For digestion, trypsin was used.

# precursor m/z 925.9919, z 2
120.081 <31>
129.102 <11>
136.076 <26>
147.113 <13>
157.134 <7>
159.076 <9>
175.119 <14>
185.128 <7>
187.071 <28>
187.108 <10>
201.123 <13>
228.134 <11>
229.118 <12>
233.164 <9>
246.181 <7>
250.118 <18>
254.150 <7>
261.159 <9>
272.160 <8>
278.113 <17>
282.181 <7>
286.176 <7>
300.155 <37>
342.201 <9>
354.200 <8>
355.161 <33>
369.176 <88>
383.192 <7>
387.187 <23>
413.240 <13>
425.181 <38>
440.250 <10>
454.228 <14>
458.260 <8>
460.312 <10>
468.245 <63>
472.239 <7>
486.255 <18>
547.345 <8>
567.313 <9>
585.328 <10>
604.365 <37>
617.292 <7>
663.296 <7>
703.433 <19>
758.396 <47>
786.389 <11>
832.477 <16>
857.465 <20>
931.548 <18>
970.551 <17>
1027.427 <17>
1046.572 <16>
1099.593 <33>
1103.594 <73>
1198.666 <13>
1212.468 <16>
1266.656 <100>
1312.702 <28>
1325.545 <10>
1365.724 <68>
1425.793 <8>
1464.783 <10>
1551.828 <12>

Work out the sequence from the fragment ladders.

Precursor m/z 925.9919, charge 2+, neutral mass 1849.969 Da.

y series from the C-terminal end, starting value H2O + H+ (19.018):
y1 147.113: +128.095 = K
y2 246.181: +99.068 = V
y4 460.312: +214.131 = a gap that fits L/I + T (order open)
y5 547.345: +87.033 = S
y6 604.365: +57.020 = G
y7 703.433: +99.068 = V
y8 832.477: +129.044 = E
y9 931.548: +99.071 = V
y10 1046.572: +115.024 = D
y11 1103.594: +57.022 = G
y12 1266.656: +163.062 = Y
y13 1365.724: +99.068 = V
y14 1464.783: +99.059 = V
y15 1551.828: +87.045 = S
MH+ exceeds the last y ion by 299.15, corresponding to a gap that fits L/I + W (order open)

b ions in order from the N-terminus, measured from a proton (1.007):
b 187.071: +186.064 = a gap that fits W, or A + D, or E + G (order open)
b 300.155: +113.084 = L/I
b 387.187: +87.032 = S
b 486.255: +99.068 = V
b 585.328: +99.073 = V

What the steps support is [gap 186.064]LSVVYGDVEVGS[gap 214.131]VK; they leave the rest open. Each L may be isoleucine.

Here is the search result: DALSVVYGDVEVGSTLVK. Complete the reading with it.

186.064 Da is DA, whose residues add up to 186.064.
214.131 Da is TL, whose residues add up to 214.132.
Whole peptide: calculated 1849.967 Da, measured 1849.969.

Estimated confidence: 0.99
Fragment ions:
y1	147.11
y2	246.18
y4	460.31
y5	547.35
y6	604.37
y7	703.43
y8	832.48
y9	931.55
y10	1046.57
y11	1103.59
y12	1266.66
y13	1365.72
y14	1464.78
y15	1551.83
b2	187.07
b3	300.16
b4	387.19
b5	486.26
b6	585.33
y1-H2O	129.10
b4-H2O	369.18
b5-H2O	468.25
b6-H2O	567.31
a2	159.08
a3	272.16
a5	458.26
int. AL-CO	157.13
int. AL	185.13
int. SV	187.11
int. LS	201.12
int. VE	229.12
int. SVV	286.18
imm. Y	136.08